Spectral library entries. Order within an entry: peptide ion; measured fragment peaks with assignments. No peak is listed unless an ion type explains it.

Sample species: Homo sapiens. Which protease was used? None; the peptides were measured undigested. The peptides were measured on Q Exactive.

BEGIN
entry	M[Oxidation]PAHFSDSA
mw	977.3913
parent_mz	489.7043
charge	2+
ProductMz, RA, label
889.341, 10, b8
831.366, 16, y8
813.357, 10, y8-H2O
802.322, 71, b7
784.312, 10, b7-H2O
738.322, 100, b7-CH4SO
655.287, 11, internal PAHFSD
536.261, 12, b5-CH4SO
487.192, 17, internal HFSD
457.702, 12, p-CH4SO++
453.185, 10, b4
436.170, 12, b8-H2O++
389.193, 26, b4-CH4SO
306.157, 10, internal PAH
181.097, 11, b2-CH4SO
177.087, 45, y2
159.077, 11, y2-H2O
120.079, 18, Imm-F
END
Confidence: 0.99

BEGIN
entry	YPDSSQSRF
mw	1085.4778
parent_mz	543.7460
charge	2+
ProductMz, RA, label
923.420, 100, y8
826.367, 66, y7
711.342, 40, y6
624.309, 10, y5
537.277, 5, y4
453.209, 6, y8-H2O++
300.119, 4, internal PDS
261.124, 5, b2
233.129, 4, a2
213.087, 9, internal PD
136.075, 32, Imm-Y
120.079, 4, Imm-F
END
Confidence: 0.99

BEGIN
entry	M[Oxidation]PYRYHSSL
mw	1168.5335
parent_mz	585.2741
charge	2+
ProductMz, RA, label
1038.440, 26, b8
1022.502, 69, y8
1020.432, 45, b8-H2O
974.446, 22, b8-CH4SO
951.417, 59, b7
933.398, 27, b7-H2O
925.457, 26, y7
923.417, 12, a7
864.382, 100, b6
836.389, 77, a6
800.383, 49, b6-CH4SO
762.392, 10, y6
727.323, 19, b5
364.169, 9, b5++
219.134, 12, y2
END
Confidence: 0.99

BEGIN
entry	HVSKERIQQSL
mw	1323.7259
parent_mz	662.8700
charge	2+
ProductMz, RA, label
1324.734, 100, p
1193.637, 7, b10
1187.671, 19, y10
1175.629, 2, b10-H2O
1106.609, 8, b9
1088.604, 75, y9
1071.577, 4, y9-NH3
1070.593, 2, y9-H2O
1001.572, 5, y8
978.548, 5, b8
873.478, 3, y7
850.488, 1, b7
744.434, 2, y6
237.134, 19, b2
209.139, 18, a2
END
Confidence: 0.99